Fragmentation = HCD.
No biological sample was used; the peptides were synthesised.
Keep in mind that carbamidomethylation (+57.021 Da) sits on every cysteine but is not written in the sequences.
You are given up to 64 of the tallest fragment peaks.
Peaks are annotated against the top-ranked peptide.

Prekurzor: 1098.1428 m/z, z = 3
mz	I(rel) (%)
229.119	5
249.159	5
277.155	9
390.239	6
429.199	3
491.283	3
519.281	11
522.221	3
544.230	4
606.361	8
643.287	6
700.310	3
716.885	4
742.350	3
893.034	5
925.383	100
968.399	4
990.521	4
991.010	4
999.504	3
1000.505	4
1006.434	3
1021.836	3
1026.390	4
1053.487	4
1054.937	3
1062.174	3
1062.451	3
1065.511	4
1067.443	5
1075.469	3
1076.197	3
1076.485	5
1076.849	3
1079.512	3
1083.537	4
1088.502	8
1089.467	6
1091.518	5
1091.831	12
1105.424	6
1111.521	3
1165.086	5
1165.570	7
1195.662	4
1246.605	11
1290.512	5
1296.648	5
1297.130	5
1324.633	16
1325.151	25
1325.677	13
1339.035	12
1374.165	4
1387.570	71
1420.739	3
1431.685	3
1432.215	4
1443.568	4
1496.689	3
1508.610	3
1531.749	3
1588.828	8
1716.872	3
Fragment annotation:
ion	m/z
y16 2+	1026.390
y18 2+	1105.424
y21 2+	1290.512
y22 2+	1339.035
y23 2+	1387.570
y25 2+	1508.610
b2	277.155
b3	390.239
b4	519.281
b9	1083.537
y24-NH3 2+	1443.568
a2	249.159
a4	491.283
Proposed peptides:
- YILEPPPCISAPENCTHLCTMQEDCEK (confidence 0.90)
Modifications: only the fixed ones
Elemental formula: C137H214N36O48S5
Calculated mass: 3291.4015 Da
Mass error: +1.5 ppm
Share of listed intensity explained: 28%
Precursor neutral mass: 3291.407 Da